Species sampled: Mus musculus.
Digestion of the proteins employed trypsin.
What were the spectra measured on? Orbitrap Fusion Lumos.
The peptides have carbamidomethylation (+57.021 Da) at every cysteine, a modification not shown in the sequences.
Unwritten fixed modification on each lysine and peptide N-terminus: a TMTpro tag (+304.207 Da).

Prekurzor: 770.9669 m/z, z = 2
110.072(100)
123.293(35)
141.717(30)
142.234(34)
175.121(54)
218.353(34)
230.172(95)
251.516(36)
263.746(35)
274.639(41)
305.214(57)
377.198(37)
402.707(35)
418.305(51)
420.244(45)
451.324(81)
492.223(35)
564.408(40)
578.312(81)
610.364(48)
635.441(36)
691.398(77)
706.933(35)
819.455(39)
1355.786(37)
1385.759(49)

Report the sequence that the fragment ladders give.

The neutral mass of the precursor (m/z 770.9669, 2+) is 1539.919 Da.

y fragments, read from the C-terminus, starting with one water and one proton (19.018):
y1 451.324: +432.306 = K(+304.21)
y2 564.408: +113.084 = L/I
y3 635.441: +71.033 = A
Last y ion to whole peptide (MH+): 905.49 = a gap (residues unknown)

Take a proton (1.007) as the start and read the b series from the N-terminus:
b1 420.244: +419.237 = D with the terminal +304.21
b3 578.312: +158.068 = a gap (could be A + S, or G + T, in either order)
b4 691.398: +113.086 = L/I
b5 819.455: +128.057 = Q

b 819.455 plus y 635.441 differs from the neutral mass plus two protons by 87.04 = S

These singly charged ions give only part of the sequence: D(158.068 Da)LQSALK. Leu and Ile weigh the same, so both are written L.

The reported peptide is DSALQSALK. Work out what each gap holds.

SA accounts for the 158.068 gap (calc. 158.069).
Whole peptide: calculated 1539.912 Da, measured 1539.919.

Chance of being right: 99%
Explained peaks:
  305.214 cleaved tag
  420.244 b1
  451.324 y1
  564.408 y2
  578.312 b3
  635.441 y3
  691.398 b4
  819.455 b5